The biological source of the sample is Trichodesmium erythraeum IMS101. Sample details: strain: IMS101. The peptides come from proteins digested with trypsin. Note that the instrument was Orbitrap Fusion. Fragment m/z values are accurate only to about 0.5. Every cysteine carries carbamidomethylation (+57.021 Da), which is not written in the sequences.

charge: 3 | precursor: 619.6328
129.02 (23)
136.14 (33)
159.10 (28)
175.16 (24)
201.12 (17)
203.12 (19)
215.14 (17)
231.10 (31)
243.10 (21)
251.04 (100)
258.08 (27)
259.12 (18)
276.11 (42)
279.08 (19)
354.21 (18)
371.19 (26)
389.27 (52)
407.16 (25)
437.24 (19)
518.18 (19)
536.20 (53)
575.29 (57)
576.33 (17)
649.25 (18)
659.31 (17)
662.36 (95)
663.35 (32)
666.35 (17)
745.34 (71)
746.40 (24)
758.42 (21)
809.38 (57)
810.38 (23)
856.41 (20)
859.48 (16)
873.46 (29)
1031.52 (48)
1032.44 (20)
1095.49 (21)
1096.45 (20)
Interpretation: DYQELLSAQM[Oxidation]SWITR
Match probability: 0.99
Lower-ranked matches: none
Mods: oxidation on M10
Molecular formula: C81H125N21O27S
Intensity explained: 69%
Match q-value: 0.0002
Residues whose order the peaks leave open: D1-Y2, S7-Q9
What each peak is: 175.16: y1+, 276.11: y2+, 389.27: y3+, 575.29: y4+, 662.36: y5+, 809.38: y6+, 1095.49: y9+, 279.08: b2+, 407.16: b3+, 536.20: b4+, 649.25: b5+, 258.08: y2-H2O+, 371.19: y3-H2O+, 518.18: b4-H2O+, 745.34: b6-NH3+, 251.04: a2+, 136.14: Imm-Y, 159.10: Imm-W, 576.33: y4+ isotope, 663.35: y5+ isotope, 746.40: b6-NH3+ isotope, 810.38: y6+ isotope